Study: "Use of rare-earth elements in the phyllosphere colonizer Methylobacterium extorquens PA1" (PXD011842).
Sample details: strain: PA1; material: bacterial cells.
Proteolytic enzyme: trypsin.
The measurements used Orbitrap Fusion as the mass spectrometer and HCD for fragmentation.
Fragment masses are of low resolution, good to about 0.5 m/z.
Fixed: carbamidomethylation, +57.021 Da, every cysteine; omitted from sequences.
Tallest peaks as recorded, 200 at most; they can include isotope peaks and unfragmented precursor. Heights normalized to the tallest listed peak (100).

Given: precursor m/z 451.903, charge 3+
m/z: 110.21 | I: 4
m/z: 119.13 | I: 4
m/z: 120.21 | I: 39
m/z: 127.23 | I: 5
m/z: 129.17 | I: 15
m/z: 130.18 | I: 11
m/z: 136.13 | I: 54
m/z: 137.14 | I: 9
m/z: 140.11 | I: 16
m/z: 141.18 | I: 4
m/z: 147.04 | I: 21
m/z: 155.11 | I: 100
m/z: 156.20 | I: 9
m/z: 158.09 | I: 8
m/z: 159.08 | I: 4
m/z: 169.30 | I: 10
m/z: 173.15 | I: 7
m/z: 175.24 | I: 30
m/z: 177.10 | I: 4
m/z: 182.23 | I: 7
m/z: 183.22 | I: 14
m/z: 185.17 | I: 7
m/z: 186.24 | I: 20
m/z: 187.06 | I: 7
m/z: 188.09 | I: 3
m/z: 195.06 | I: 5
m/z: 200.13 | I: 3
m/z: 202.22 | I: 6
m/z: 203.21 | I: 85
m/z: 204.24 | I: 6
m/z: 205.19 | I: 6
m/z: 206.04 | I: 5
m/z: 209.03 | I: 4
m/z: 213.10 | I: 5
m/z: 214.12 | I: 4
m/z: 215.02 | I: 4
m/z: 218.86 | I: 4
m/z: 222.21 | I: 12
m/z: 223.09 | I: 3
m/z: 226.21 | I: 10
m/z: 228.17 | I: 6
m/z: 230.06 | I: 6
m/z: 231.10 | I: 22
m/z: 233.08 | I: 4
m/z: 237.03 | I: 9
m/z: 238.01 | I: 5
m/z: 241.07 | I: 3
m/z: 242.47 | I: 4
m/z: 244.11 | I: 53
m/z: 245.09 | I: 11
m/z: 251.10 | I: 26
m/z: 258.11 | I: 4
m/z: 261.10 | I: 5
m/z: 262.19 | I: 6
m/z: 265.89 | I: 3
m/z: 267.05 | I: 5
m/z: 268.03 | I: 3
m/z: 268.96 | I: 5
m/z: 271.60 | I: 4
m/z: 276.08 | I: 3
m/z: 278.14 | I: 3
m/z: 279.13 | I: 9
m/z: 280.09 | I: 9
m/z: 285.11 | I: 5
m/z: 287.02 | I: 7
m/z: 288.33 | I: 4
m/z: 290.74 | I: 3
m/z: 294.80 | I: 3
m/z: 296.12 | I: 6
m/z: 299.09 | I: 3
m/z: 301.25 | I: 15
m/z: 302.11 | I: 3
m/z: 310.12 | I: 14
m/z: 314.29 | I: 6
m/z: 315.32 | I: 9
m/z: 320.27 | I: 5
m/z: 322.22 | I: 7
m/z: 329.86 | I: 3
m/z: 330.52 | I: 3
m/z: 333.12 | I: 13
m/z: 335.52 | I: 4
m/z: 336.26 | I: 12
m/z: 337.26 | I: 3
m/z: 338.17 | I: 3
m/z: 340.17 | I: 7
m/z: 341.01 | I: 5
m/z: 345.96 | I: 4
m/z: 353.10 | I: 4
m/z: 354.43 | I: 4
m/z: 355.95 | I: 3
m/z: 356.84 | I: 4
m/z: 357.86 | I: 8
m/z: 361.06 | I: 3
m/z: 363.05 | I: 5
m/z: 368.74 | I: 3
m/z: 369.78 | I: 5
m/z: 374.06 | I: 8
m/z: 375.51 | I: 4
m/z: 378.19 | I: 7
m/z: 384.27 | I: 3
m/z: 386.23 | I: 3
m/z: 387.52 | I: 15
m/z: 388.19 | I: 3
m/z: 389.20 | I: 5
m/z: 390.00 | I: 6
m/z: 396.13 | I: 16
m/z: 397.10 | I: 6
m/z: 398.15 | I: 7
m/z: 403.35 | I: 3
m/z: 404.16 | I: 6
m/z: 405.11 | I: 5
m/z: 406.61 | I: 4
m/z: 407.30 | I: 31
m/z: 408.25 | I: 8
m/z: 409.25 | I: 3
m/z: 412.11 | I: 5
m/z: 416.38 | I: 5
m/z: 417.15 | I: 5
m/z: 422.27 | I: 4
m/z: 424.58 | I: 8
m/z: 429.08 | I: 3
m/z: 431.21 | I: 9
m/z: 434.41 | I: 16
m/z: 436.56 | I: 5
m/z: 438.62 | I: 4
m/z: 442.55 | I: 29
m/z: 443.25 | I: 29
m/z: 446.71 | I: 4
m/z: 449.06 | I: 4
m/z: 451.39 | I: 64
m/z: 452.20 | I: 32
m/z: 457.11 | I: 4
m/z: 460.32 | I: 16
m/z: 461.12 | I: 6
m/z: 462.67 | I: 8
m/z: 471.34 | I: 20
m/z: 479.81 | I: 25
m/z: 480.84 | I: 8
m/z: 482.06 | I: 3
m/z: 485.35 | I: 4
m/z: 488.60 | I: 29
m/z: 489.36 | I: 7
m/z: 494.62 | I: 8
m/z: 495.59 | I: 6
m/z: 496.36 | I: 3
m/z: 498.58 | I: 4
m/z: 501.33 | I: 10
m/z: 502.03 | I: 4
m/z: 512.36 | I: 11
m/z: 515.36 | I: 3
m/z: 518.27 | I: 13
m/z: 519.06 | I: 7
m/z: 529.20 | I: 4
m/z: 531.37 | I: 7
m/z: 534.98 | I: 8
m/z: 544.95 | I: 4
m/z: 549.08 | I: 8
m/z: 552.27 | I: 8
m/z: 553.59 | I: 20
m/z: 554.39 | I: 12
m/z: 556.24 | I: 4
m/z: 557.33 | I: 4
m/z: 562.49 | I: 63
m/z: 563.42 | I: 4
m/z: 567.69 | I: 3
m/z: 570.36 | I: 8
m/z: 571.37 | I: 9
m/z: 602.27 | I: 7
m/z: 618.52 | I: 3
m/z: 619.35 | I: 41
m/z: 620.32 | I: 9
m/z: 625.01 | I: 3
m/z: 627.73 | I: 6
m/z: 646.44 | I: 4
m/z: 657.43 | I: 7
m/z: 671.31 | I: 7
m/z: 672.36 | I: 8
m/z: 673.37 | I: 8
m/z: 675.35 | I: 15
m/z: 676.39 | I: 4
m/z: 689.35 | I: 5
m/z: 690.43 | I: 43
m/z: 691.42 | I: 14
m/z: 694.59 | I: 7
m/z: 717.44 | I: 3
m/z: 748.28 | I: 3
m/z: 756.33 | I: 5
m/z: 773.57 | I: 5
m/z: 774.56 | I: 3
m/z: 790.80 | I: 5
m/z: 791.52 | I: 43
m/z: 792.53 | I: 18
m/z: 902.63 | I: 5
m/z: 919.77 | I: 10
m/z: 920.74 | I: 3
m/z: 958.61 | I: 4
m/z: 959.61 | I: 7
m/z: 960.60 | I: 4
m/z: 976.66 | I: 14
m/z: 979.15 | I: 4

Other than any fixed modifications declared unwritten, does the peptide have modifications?
No, nothing to report.

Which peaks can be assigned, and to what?
175.24 y1; 518.27 y4; 619.35 y5; 690.43 y6; 791.52 y7; 460.32 y8 2+; 976.66 y9; 562.49 y10 2+; 378.19 b3; 501.33 y4-NH3; 673.37 y6-NH3; 203.21 a2; 231.10 b2 or y6 3+; 120.21 imm(F); 620.32 y5 M+1; 691.42 y6 M+1; 792.53 y7 M+1

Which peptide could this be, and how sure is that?
  VMFGQTATNTKR (secure, 99%)

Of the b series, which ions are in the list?
b3.

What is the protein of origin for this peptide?
Glutathione S-transferase (TK0001_2610, A0A2N9APJ6), residues 224 to 235 (not unique: other genes encoding it, 2).